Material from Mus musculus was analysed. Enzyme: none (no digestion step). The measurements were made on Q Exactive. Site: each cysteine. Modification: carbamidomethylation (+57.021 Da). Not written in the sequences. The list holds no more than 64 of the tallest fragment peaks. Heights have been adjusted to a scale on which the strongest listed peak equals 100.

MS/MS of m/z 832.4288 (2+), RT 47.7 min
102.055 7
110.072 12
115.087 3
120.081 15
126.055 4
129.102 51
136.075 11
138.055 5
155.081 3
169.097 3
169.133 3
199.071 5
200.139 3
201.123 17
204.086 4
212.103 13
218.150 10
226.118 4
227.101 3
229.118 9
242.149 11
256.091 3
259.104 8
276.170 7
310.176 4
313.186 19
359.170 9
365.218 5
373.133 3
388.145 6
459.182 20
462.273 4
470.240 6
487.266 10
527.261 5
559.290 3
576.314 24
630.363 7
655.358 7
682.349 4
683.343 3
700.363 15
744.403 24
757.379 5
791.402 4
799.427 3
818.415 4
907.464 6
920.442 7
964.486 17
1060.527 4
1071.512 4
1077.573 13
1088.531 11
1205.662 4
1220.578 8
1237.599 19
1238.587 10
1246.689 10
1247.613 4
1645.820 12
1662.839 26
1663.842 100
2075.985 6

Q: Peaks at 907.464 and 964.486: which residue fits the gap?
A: Gap: 57.022 | Match: glycine (G) | Residue mass: 57.021

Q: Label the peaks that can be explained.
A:
y2 +KA: 218.150
y3 +F: 365.218
y5 +PN: 576.314
y7 +PA: 744.403
y8 +Y: 907.464
y9 +G: 964.486
y10 +I: 1077.573
y11 +K: 1205.662
b4: 388.145
b5 +A: 459.182
b7 +KI: 700.363
b8 +G: 757.379
b9 +Y: 920.442
b11 +PA: 1088.531
y2-18: 200.139
y2-17: 201.123
y5-17: 559.290
b2-18: 199.071
b3-18: 256.091
b7-18: 682.349
b7-17: 683.343
b11-17: 1071.512
a1: 102.055
prec: 1663.842
SGN internal: 259.104
PNF internal: 359.170
KIGY internal: 462.273
PNFK internal: 487.266
PAPNF internal: 527.261
PAPNFK internal: 655.358
imm(F): 120.081
imm(Y): 136.075

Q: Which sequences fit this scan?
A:
1. (ac)-SSGNAKIGYPAPNFKA [0.99]

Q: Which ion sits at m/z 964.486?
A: m/z 964.486, ion y9, the last 9 residues (GYPAPNFKA), charge 1+.